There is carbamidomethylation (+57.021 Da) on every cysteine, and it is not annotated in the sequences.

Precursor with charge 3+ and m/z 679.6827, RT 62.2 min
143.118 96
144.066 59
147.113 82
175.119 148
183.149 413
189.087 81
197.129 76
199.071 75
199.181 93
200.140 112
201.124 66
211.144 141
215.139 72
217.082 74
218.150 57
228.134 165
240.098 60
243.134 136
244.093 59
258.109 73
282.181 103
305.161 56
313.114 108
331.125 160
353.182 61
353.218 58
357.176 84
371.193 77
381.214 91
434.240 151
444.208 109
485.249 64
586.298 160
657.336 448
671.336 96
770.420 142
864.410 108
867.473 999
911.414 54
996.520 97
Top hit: DTNLNLEQLEPIATYFR (prob. 99%)
Chemical formula: C91H141N23O30 | Theoretical neutral mass: 2036.0215 Da | Precursor mass error: +2.4 ppm | Matched intensity: 84% | Protein match: Oxaloacetate decarboxylase 2, subunit alpha (VSAL_I0639, B6EGA9) | Taxon: Aliivibrio salmonicida | Observed mass: 2036.026 Da
Peaks accounted for:
143.118 96 none
144.066 59 none
147.113 82 none
175.119 148 y1
183.149 413 internal-PI-CO
189.087 81 a2
197.129 76 none
199.071 75 b2-H2O
199.181 93 none
200.140 112 internal-NL-CO
201.124 66 none
211.144 141 internal-PI
215.139 72 internal-LE-CO
217.082 74 b2
218.150 57 none
228.134 165 internal-NL
240.098 60 internal-EQ-H2O
243.134 136 internal-LE
244.093 59 none
258.109 73 internal-EQ
282.181 103 internal-PIA
305.161 56 y2-NH3
313.114 108 b3-H2O
331.125 160 b3
353.182 61 internal-LEQ-H2O
353.218 58 none
357.176 84 internal-NLE
371.193 77 internal-LEQ
381.214 91 none
434.240 151 y7²⁺
444.208 109 b4
485.249 64 y3
586.298 160 y4
657.336 448 y5
671.336 96 b6
770.420 142 y6
864.410 108 none
867.473 999 y7
911.414 54 b8-NH3
996.520 97 y8

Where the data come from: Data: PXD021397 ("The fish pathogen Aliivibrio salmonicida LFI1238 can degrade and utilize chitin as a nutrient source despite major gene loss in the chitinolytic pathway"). Biological source: Aliivibrio salmonicida LFI1238. Recorded for this sample: strain: LFI1238; medium: minimal medium with 1% beta-chitin as sole carbon source; time: mid-exponential phase. Peptides were generated by digestion with trypsin. Spectra were acquired by HCD fragmentation; the instrument was Q Exactive.